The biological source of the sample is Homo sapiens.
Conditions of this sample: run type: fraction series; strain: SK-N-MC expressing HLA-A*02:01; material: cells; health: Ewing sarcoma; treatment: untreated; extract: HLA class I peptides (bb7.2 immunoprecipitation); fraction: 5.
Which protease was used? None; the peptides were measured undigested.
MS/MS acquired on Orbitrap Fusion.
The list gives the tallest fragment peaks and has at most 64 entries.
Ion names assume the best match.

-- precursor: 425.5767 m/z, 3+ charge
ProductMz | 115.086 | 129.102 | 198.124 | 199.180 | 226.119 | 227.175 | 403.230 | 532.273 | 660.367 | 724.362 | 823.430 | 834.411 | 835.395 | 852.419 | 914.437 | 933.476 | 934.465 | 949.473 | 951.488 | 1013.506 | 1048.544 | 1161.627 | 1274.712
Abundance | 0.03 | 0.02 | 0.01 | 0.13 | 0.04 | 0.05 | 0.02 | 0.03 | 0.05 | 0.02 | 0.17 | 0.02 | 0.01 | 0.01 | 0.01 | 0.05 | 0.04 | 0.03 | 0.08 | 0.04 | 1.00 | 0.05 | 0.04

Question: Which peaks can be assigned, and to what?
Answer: 403.230 (y3) | 532.273 (y4) | 660.367 (y5) | 823.430 (y6) | 951.488 (y7) | 1048.544 (y8) | 1161.627 (y9) | 227.175 (b2) | 933.476 (y7-H2O) | 934.465 (y7-NH3) | 199.180 (a2) | 1274.712 (p) | 198.124 (int. PQ-CO) | 226.119 (int. PQ)

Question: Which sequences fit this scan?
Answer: LLPQYKEREV
ID confidence: 99%
Other candidates: nothing close

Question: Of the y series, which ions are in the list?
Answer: y3, y4, y5, y6, y7, y8 and y9.

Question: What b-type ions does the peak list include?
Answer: b2.

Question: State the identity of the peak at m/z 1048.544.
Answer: For m/z 1048.544, the assignment is y8: the last 8 residues (PQYKEREV), charge 1+.

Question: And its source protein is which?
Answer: DNA replication licensing factor MCM7 (MCM7, P33993), residues 84 to 93.